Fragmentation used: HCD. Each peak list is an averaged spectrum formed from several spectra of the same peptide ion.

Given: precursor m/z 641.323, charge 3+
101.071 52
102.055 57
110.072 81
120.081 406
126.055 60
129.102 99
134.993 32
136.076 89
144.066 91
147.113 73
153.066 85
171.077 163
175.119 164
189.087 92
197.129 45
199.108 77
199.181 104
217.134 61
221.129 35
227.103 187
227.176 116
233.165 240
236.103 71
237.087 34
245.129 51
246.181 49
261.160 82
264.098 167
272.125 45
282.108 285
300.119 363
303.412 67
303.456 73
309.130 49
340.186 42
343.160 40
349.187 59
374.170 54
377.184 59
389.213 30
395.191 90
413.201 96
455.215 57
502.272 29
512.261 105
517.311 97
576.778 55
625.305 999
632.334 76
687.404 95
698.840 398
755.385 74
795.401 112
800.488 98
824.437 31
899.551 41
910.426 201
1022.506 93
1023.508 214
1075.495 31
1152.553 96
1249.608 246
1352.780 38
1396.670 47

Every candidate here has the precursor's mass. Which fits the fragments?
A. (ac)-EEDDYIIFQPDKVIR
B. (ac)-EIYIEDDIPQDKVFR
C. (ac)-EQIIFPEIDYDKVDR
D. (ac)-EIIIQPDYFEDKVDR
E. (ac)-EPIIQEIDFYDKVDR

(C)
The b and y ions that match come to 1 for A, 1 for B, 17 for C, 4 for D and 5 for E.

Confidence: 99%
Identified fragments:
101.071	immonium Q
102.055	immonium E
120.081	immonium F
136.076	immonium Y
144.066	a1
175.119	y1
199.108	PE-CO internal
199.181	II-CO internal
217.134	FP-CO internal
227.103	PE internal
227.176	II internal
233.165	IF-CO internal
245.129	FP internal
261.160	IF internal
272.125	a2
282.108	b2-H2O
300.119	b2
340.186	PEI internal
374.170	FPE internal
389.213	y3
395.191	b3-H2O
413.201	b3
455.215	PEID internal
512.261	y8++
517.311	y4
576.778	y9++
625.305	y10++
632.334	y5
698.840	y11++
755.385	y12++
795.401	y6
910.426	y7
1023.508	y8
1152.553	y9
1249.608	y10
1396.670	y11